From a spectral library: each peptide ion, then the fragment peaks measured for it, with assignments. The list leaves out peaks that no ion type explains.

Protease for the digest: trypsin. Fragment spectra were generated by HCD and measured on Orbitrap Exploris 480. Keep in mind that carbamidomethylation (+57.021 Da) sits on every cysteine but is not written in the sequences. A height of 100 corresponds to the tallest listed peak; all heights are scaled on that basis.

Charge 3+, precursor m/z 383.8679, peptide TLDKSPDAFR
120.081 , 17 imm. F
175.119 , 17 y1
187.144 , 100 a2
215.138 , 9 b2
244.129 , 26 DK internal
303.155 , 6 y5^2
313.151 , 6 DKS-H2O internal
322.187 , 4 y2
331.159 , 12 DKS internal
393.224 , 20 y3
410.719 , 5 y7^2
444.245 , 6 LDKS internal
468.232 , 9 y8^2
508.247 , 11 y4
605.303 , 62 y5
674.323 , 8 y6-H2O
692.335 , 61 y6
Conf.: 99%

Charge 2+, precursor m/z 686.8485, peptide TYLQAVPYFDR
101.071 , 24 imm. Q
120.081 , 24 imm. F
175.119 , 25 y1
197.129 , 26 VP internal
237.123 , 63 a2
242.150 , 19 LQ internal
265.118 , 58 b2
313.187 , 14 LQA internal
378.203 , 12 b3
577.300 , 8 b5
697.330 , 100 y5
796.398 , 33 y6
867.435 , 66 y7
978.471 , 10 y8-NH3
995.494 , 44 y8
1108.582 , 29 y9
Conf.: 99%

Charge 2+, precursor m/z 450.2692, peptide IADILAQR
101.071 , 1 imm. Q
157.133 , 53 a2
175.118 , 10 y1
185.128 , 36 b2
187.071 , 2 AD internal
199.180 , 2 IL-CO internal
201.123 , 17 DI-CO internal
227.174 , 2 IL internal
229.117 , 4 DI internal
286.151 , 3 y2-NH3
300.155 , 35 b3
303.175 , 4 y2
342.200 , 1 DIL internal
357.188 , 2 y3-NH3
374.213 , 23 y3
385.243 , 7 a4
413.239 , 5 b4
470.269 , 2 y4-NH3
487.298 , 44 y4
600.382 , 31 y5
698.381 , 3 y6-NH3
715.408 , 100 y6
768.436 , 2 y7-H2O
786.445 , 74 y7
Conf.: 99%